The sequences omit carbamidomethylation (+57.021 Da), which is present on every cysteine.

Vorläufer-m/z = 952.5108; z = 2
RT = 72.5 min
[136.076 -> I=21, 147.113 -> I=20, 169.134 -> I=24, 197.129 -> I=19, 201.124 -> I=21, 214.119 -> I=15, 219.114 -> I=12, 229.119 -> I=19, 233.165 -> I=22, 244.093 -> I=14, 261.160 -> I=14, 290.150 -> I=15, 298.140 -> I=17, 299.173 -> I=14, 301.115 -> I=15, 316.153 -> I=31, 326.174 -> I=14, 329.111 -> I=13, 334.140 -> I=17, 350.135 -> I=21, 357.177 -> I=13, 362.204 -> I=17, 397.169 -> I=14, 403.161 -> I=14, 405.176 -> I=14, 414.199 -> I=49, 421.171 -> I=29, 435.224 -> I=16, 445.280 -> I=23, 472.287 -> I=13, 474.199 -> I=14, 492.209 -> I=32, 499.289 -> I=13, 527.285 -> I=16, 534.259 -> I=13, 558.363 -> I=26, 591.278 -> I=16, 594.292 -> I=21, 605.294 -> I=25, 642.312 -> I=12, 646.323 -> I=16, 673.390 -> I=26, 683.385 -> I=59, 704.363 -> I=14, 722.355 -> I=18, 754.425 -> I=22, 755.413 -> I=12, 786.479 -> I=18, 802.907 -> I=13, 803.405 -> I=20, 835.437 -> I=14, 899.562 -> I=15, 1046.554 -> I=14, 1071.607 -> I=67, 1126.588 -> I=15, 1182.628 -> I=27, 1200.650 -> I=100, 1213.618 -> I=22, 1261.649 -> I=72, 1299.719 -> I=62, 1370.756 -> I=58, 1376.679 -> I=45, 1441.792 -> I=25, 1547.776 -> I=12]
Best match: LSDFAAVEGDIIDLNALK
Confidence in the match: 90%
Also possible: none
Mods: none; Chemical formula: C85H138N20O29; Intensity explained: 52%; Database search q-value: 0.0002; Source protein: Large ribosomal subunit protein uL15 (rplO, Q7MYH0)
Labelled peaks: 147.113 y1+, 201.124 b2+, 219.114 internal FA, 229.119 internal VE, 290.150 internal FAA, 298.140 b3-H2O+, 299.173 internal LNA, 316.153 b3+, 334.140 internal DFA, 350.135 internal SDF, 357.177 internal AVEG, 405.176 internal DFAA, 414.199 internal DLNA, 421.171 internal SDFA, 445.280 y4+, 534.259 b5+, 558.363 y5+, 605.294 b6+, 673.390 y6+, 704.363 b7+, 786.479 y7+, 899.562 y8+, 1071.607 y10+, 1200.650 y11+, 1213.618 b12-H2O+, 1299.719 y12+, 1370.756 y13+, 1441.792 y14+

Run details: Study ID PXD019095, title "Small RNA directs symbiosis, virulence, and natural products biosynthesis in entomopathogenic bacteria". Sample source (organism): Photorhabdus laumondii. Digested with trypsin. The peptides were measured on Q Exactive.